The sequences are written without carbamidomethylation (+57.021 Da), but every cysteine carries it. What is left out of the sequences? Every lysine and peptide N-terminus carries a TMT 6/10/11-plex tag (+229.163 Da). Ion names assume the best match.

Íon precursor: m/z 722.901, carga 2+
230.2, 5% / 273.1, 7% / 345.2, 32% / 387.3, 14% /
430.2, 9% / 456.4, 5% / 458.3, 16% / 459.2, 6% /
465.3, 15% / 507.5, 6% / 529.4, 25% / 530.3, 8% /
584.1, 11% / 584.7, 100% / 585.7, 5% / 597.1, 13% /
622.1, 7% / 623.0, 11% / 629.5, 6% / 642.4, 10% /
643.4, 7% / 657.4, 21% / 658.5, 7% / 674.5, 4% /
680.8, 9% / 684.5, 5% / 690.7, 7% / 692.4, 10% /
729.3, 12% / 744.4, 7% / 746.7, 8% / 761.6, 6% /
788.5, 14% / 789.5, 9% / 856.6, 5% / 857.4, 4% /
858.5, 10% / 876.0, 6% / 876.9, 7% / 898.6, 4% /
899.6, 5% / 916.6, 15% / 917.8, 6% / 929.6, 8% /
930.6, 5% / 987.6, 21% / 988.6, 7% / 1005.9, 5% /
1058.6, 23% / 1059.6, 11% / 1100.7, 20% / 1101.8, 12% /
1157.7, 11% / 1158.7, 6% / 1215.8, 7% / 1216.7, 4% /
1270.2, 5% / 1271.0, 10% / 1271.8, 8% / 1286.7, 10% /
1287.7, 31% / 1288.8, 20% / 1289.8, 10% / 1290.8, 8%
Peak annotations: 387.3 (y3 +VLR); 788.5 (y7); 916.6 (y8 +Q); 987.6 (y9 +A); 1100.7 (y10 +L); 345.2 (b1 +D); 458.3 (b2 +L); 529.4 (b3 +A); 657.4 (b4 +Q); 744.4 (b5 +S); 858.5 (b6 +N); 929.6 (b7 +A); 1058.6 (b8 +E); 1157.7 (b9 +V); 684.5 (y6-NH3); 898.6 (y8-H2O); 899.6 (y8-NH3); 430.2 (a2); 629.5 (a4); 459.2 (b2 13C); 530.3 (b3 13C); 658.5 (b4 13C); 789.5 (y7 13C); 930.6 (b7 13C); 988.6 (y9 13C); 1059.6 (b8 13C); 1101.8 (y10 13C); 1158.7 (b9 13C)
Likeliest peptide: DLAQSNAEVLR
Chance of being right: 99%
Calculated monoisotopic mass: 1443.7884 Da; Share of listed intensity explained: 46%; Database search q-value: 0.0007; Measured neutral mass: 1443.787 Da

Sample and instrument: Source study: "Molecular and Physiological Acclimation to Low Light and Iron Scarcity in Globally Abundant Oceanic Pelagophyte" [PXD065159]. Sampled organism(s): Pelagomonas calceolata. The sample: strain: CCMP1756; material: cells; medium: Aquil synthetic seawater; mixed conditions: iron replete, deplete and resupply at high and low light, day and night, plus pooled reference; fraction: 3. Protein cleavage by trypsin. Fragmentation: CID; instrument: LTQ Orbitrap Velos. Fragments were measured at unit resolution, so match them within 0.5 m/z.